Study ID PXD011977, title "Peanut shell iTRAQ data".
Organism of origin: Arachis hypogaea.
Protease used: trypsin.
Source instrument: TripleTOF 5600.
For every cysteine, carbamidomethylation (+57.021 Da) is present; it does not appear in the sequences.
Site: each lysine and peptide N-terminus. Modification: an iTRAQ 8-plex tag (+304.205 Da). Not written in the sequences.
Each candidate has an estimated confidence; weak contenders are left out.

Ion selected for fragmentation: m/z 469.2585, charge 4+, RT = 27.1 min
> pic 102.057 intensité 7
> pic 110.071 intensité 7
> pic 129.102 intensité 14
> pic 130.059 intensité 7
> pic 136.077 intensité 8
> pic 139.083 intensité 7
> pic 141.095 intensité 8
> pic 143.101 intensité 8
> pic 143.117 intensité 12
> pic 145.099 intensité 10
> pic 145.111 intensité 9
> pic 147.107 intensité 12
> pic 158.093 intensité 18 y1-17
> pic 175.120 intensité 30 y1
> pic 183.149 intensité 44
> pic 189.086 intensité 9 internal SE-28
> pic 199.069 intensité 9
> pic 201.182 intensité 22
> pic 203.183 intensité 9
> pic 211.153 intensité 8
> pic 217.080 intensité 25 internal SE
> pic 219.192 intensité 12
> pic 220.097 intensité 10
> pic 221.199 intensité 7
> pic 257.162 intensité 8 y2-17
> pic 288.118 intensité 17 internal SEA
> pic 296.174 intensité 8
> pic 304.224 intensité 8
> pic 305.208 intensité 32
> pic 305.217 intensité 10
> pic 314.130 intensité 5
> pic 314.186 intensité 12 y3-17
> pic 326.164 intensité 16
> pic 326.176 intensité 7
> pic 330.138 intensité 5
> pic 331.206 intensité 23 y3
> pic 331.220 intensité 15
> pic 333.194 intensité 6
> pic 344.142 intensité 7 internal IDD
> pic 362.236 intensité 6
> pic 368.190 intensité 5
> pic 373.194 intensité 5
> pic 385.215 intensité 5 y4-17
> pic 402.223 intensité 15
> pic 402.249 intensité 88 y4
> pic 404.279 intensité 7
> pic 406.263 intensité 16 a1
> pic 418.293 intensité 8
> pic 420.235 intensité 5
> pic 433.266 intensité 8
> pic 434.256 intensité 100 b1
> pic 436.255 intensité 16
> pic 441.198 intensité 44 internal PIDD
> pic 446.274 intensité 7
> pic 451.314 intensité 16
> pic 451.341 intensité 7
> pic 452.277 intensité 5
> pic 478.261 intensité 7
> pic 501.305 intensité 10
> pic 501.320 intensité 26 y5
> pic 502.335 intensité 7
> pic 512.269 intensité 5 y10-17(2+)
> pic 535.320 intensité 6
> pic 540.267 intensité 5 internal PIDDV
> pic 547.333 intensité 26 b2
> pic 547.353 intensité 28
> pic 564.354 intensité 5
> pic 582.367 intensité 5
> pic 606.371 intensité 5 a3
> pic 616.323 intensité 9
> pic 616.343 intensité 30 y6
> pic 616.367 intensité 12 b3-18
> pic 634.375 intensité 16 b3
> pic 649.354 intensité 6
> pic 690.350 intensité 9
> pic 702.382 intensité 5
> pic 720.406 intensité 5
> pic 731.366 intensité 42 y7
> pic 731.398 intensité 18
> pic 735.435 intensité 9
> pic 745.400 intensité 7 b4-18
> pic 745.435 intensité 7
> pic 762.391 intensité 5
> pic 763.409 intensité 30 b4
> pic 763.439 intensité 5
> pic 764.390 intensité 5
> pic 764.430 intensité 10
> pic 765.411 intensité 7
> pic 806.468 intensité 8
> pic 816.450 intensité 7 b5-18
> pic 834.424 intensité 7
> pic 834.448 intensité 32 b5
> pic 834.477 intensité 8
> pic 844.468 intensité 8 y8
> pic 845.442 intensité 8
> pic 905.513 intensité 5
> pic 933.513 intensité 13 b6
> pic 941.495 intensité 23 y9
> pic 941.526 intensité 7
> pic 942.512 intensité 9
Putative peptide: EISEAVPIDDVAGVR - 0.99
PTMs: only the fixed ones | Molecular formula: C74[13C]7H136N21[15N]O28 | Error: -2.7 ppm | Share of listed intensity explained: 50% | Backbone bonds with an ion: 13 of 14 | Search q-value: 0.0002 | Stretches of unproven order: G13-V14